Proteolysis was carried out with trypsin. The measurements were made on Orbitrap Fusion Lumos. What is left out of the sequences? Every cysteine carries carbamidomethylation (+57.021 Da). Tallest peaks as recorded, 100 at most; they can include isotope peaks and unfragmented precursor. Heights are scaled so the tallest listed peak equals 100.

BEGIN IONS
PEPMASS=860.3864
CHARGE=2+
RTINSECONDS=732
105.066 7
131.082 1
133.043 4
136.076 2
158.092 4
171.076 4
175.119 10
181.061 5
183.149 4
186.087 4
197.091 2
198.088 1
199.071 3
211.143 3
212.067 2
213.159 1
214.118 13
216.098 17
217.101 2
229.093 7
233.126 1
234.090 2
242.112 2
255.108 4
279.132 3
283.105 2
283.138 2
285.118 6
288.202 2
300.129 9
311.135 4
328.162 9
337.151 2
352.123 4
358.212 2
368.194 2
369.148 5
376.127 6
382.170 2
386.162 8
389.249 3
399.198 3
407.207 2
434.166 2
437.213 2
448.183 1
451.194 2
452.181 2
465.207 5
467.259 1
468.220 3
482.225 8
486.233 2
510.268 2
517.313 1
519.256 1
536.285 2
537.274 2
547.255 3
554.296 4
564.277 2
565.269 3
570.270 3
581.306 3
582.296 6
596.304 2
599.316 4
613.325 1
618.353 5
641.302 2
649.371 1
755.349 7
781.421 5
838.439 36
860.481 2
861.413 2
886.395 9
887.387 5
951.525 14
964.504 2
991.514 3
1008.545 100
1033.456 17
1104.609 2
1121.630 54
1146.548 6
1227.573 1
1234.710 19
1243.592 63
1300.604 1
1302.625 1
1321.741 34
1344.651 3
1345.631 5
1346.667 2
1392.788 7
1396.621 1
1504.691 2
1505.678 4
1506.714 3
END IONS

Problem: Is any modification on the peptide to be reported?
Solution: None to report.

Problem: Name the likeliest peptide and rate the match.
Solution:
* SQCTPLFMNAYTMR (high)

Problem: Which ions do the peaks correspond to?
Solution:
| m/z | ion |
|---|---|
| 1243.592 | y10 |
| 1033.456 | y8 |
| 216.098 | b2 |
| 175.119 | y1 |
| 886.395 | y7 |
| 755.349 | y6 |
| 376.127 | b3 |
| 1146.548 | y9 |
| 133.043 | imm. C(cam) |
| 158.092 | y1-NH3 |
| 570.270 | y4 |
| 1344.651 | y11 |
| 199.071 | b2-NH3 |
| 358.212 | internal PLF |
| 641.302 | y5 |
| 407.207 | y3 |
| 217.101 | b2 isotope |
| 136.076 | imm. Y |
| 198.088 | b2-H2O |

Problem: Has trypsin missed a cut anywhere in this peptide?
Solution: Count: 0.

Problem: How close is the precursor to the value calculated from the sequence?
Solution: Calc. m/z 860.3862, error +0.2 ppm.

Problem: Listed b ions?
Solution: b2 and b3.

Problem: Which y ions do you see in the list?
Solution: y1, y3, y4, y5, y6, y7, y8, y9, y10 and y11.